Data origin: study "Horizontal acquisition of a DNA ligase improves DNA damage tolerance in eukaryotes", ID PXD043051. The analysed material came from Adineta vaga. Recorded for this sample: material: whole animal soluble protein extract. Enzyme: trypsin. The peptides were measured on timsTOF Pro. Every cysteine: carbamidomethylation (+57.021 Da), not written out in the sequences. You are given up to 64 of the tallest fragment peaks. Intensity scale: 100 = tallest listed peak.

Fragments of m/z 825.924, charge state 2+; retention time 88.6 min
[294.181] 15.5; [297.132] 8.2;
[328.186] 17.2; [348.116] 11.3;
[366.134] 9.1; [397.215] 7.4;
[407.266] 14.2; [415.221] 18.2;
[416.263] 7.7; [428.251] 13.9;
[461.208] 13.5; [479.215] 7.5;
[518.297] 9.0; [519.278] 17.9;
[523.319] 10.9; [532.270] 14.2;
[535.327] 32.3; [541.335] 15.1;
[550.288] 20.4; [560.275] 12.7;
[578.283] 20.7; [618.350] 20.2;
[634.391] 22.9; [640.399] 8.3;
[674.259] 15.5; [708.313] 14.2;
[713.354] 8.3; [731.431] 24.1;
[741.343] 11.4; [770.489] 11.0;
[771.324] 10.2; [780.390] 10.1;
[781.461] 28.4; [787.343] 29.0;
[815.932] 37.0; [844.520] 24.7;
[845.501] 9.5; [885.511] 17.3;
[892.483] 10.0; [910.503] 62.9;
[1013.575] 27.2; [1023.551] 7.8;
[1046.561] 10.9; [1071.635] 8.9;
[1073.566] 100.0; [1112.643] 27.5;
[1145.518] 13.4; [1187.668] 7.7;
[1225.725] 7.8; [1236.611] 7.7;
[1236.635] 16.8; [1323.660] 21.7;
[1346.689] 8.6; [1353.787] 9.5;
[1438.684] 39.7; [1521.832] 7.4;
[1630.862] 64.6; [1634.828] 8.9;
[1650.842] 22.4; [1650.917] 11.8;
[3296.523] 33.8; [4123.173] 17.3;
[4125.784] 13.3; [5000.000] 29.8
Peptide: LVDSYYEFVQIFK (90%); LVDSYYEFVQLFK (10%)
The sequence fits with Ile and with Leu.
Modified residues: none | Molecular formula: C81H115N15O22 | Theoretical neutral mass: 1649.8341 Da | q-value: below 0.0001 | Measured neutral mass: 1649.833 Da | Order not fixed by the main ion series: L1-V2, F12-K13
Peak identities for the leading candidate: 294.18 -> y2, 407.27 -> y3, 535.33 -> y4, 634.39 -> y5, 781.46 -> y6, 910.50 -> y7, 1073.57 -> y8, 1236.64 -> y9, 1323.66 -> y10, 1438.68 -> y11, 328.19 -> b3, 415.22 -> b4, 578.28 -> b5, 741.34 -> b6, 518.30 -> y4-NH3, 892.48 -> y7-H2O, 560.28 -> b5-H2O, 550.29 -> a5, 713.35 -> a6, 1650.84 -> precursor